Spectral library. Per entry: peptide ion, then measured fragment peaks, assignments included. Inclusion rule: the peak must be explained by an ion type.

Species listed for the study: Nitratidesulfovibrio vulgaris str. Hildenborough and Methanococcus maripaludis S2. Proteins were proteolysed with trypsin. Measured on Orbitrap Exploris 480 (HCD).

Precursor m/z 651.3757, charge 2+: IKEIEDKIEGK
129.103 ... 100.0 (y1-18)
147.114 ... 10.9 (y1)
204.135 ... 14.8 (y2)
242.187 ... 23.6 (b2)
333.178 ... 7.0 (y3)
358.160 ... 5.2 (internal IED)
371.230 ... 22.4 (b3)
420.225 ... 35.8 (b7-17^2)
521.771 ... 7.9 (y9-18^2)
530.782 ... 6.4 (y9^2)
574.357 ... 13.9 (y5)
586.319 ... 8.8 (y10-17^2)
594.830 ... 61.8 (y10^2)
689.386 ... 6.0 (y6)
728.387 ... 16.0 (b6)
818.426 ... 26.8 (y7)
931.517 ... 34.5 (y8)
1042.552 ... 19.5 (y9-18)
1060.555 ... 80.6 (y9)
1098.613 ... 11.9 (b9)
Conf.: near certain, 99%

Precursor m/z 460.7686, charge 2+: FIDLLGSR
120.081 ... 44.8 (imm F)
175.120 ... 5.0 (y1)
201.125 ... 2.5 (internal ID-28)
229.120 ... 3.3 (internal ID)
233.166 ... 49.3 (a2)
245.126 ... 1.0 (y2-17)
261.161 ... 8.2 (b2)
302.148 ... 2.4 (y3-17)
319.174 ... 13.5 (y3)
342.204 ... 2.1 (internal IDL)
376.188 ... 12.4 (b3)
415.229 ... 2.0 (y4-17)
432.259 ... 16.2 (y4)
489.271 ... 1.7 (b4)
545.343 ... 22.1 (y5)
642.359 ... 2.4 (y6-18)
643.345 ... 2.3 (y6-17)
660.370 ... 100.0 (y6)
773.457 ... 10.4 (y7)
Conf.: near certain, 99%

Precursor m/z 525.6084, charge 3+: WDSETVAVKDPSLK
102.055 ... 4.0 (imm E)
129.103 ... 44.9 (y1-18)
130.086 ... 9.9 (y1-17)
147.113 ... 18.1 (y1)
159.092 ... 60.6 (imm W)
217.082 ... 5.1 (internal SE)
260.197 ... 8.6 (y2)
280.167 ... 4.0 (internal PSL-18)
298.179 ... 3.6 (internal PSL)
300.120 ... 6.2 (internal DPS)
302.114 ... 5.4 (b2)
318.129 ... 4.8 (internal SET)
347.229 ... 4.7 (y3)
414.235 ... 7.3 (internal AVKD)
426.272 ... 6.4 (y4-18)
429.262 ... 7.5 (y8^2)
433.156 ... 5.6 (internal DSET)
444.283 ... 100.0 (y4)
478.793 ... 4.8 (y9^2)
519.933 ... 22.5 (precursor-17^3)
529.318 ... 8.2 (y10^2)
541.301 ... 5.7 (y5-18)
557.756 ... 9.1 (b10-17^2)
559.310 ... 15.4 (y5)
637.355 ... 12.2 (y12^2)
687.405 ... 26.7 (y6)
694.868 ... 18.5 (y13^2)
786.475 ... 21.4 (y7)
857.512 ... 36.0 (y8)
956.579 ... 9.8 (y9)
1057.625 ... 7.1 (y10)
Conf.: near certain, 99%